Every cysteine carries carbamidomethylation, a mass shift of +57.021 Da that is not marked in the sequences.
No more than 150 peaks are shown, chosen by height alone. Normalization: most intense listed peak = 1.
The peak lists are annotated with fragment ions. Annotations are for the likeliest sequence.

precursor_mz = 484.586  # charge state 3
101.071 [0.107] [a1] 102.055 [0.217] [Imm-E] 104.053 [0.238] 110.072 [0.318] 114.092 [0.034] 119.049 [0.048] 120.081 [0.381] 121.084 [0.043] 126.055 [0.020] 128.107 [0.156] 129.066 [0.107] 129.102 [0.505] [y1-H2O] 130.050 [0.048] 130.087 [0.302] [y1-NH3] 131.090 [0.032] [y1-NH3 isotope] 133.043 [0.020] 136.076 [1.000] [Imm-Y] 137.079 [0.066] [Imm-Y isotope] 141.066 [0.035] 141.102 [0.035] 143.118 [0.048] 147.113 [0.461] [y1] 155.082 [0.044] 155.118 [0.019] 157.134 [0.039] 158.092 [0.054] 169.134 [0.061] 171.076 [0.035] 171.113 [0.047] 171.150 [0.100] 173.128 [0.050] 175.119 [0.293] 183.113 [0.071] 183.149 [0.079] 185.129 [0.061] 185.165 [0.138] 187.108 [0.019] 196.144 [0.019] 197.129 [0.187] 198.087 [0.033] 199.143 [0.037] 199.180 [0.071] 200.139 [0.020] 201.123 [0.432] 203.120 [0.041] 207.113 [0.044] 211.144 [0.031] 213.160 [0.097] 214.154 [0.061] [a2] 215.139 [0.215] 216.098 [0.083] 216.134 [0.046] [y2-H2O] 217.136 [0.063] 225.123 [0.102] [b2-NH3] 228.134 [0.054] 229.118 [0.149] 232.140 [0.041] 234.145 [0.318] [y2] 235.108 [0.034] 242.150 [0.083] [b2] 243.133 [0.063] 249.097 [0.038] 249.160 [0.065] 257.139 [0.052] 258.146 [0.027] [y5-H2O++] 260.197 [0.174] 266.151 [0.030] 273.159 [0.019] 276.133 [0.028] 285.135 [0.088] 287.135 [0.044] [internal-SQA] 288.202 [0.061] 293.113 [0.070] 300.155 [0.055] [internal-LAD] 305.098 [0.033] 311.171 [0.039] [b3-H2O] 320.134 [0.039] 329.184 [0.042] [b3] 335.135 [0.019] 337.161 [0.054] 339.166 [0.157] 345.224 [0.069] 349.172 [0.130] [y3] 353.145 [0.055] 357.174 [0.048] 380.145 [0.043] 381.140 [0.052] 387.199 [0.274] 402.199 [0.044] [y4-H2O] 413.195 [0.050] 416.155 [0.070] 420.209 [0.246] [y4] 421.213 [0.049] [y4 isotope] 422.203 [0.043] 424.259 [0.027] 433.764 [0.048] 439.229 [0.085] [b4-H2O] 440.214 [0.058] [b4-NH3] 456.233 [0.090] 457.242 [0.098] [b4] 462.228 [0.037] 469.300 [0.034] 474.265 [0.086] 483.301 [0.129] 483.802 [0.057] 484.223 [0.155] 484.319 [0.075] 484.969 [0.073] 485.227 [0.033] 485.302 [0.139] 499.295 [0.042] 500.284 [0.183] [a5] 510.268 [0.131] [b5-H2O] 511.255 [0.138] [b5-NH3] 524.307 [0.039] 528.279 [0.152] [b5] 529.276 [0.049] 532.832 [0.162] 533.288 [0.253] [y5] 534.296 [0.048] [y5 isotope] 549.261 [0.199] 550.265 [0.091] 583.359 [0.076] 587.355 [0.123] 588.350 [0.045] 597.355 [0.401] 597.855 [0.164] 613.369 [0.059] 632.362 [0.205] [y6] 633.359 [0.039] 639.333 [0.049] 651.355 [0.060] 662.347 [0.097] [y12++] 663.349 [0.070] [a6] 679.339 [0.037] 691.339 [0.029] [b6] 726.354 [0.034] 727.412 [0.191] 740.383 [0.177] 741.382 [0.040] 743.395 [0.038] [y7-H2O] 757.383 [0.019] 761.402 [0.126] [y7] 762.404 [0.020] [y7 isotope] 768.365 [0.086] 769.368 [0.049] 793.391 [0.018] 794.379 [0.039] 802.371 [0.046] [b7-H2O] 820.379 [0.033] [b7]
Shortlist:
1. QISQAYEVLADSK 0.99
Modified residues: none; Molecular formula: C63H102N16O23; Theoretical neutral mass: 1450.7304 Da; Share of listed intensity explained: 38%; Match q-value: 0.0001; Protein match: DnaJ homolog subfamily A member 1 (Dnaja1, P63037); Location: 47-59; Taxon: Mus musculus

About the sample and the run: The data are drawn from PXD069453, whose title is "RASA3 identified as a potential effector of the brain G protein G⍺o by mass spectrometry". In terms of species, the sample is from Mus musculus. Conditions of this sample: material: whole brain lysate immunoprecipitate; treatment: anti-Gαo IP, GTPγS; dose: 100 µM nucleotide; extract: gel plug in-gel tryptic digest. The proteins were cleaved with trypsin. Instrument: Q Exactive Plus (fragmentation by HCD).